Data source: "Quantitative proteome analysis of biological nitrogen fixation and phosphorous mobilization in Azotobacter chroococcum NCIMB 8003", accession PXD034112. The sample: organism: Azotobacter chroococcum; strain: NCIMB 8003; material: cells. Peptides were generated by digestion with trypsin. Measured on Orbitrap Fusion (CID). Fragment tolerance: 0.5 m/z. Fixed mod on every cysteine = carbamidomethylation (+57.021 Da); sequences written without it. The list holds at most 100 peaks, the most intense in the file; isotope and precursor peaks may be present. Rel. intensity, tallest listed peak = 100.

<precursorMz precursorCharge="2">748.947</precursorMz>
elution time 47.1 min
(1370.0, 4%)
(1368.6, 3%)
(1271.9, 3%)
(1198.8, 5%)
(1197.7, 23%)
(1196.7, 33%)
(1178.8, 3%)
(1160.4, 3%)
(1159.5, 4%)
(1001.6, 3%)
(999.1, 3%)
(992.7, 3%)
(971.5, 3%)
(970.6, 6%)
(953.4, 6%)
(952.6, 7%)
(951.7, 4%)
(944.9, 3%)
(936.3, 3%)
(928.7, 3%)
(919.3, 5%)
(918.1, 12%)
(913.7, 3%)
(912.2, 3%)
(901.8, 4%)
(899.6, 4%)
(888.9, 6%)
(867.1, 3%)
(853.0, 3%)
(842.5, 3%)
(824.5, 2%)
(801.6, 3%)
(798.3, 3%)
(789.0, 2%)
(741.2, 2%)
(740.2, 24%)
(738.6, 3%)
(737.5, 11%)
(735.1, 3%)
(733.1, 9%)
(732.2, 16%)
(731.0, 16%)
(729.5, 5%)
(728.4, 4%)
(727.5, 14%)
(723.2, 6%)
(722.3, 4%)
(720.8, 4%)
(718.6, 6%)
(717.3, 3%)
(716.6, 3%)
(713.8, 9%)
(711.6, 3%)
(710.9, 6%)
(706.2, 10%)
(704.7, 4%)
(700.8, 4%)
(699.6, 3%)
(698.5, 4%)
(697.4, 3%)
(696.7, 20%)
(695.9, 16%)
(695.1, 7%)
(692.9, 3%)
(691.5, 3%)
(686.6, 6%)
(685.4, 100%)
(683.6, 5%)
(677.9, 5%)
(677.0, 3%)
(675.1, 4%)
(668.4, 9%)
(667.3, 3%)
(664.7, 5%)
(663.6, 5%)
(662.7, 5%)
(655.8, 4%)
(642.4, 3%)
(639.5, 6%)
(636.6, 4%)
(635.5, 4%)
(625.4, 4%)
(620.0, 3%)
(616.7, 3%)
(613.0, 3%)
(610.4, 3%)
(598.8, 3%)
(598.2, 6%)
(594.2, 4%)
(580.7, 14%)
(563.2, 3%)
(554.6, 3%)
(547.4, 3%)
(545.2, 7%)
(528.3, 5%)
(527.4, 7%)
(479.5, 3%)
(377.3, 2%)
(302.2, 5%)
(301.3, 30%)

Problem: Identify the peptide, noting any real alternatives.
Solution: KPTGTLVTGDLLPGK (prob. 0.99)

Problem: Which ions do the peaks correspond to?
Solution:
301.3 y3
527.4 y5
625.4 y6-NH3
642.4 y6
740.2 prec-H2O 2+
899.6 y9
952.6 b10-H2O
970.6 b10
971.5 b10 iso1
1178.8 b12-H2O
1196.7 b12
1197.7 b12 iso1

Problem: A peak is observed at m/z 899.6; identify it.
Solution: Identity of m/z 899.6: y9 - the last 9 residues (VTGDLLPGK), charge 1+.